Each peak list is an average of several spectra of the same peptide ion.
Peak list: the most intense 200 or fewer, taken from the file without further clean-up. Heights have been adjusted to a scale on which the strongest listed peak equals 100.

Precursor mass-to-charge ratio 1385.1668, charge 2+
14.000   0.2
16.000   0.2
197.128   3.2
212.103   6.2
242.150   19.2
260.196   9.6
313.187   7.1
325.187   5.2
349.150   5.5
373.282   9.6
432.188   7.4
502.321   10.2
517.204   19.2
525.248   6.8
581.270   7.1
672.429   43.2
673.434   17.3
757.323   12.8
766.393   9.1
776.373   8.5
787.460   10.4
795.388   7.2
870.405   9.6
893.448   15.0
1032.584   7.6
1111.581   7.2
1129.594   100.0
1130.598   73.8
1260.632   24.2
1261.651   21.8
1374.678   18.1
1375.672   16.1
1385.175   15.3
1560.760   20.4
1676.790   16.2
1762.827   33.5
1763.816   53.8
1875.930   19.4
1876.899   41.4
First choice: LQAGGYGFVISDWN[+0.9840]MPNMDGLELLK - 0.99
Modified residues: deamidation on N14
Formula: C125H189N29O38S2
Theoretical neutral mass: 2768.3190 Da
Backbone bonds with an ion: 12 of 24
Protein's organism: Escherichia coli
Peak assignments: 212.103 [PN internal], 242.150 [b2], 260.196 [y2], 313.187 [b3], 349.150 [AGGY internal], 373.282 [y3], 502.321 [y4], 672.429 [y6], 673.434 [y6 iso1], 776.373 [b8-H2O], 787.460 [y7], 893.448 [b9], 1111.581 [y10-H2O], 1129.594 [y10], 1130.598 [y10 iso1], 1260.632 [y11], 1261.651 [y11 iso1], 1385.175 [prec++], 1676.790 [y14], 1763.816 [y15], 1876.899 [y16]

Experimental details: The sample was obtained from Escherichia coli. Frag. method: HCD.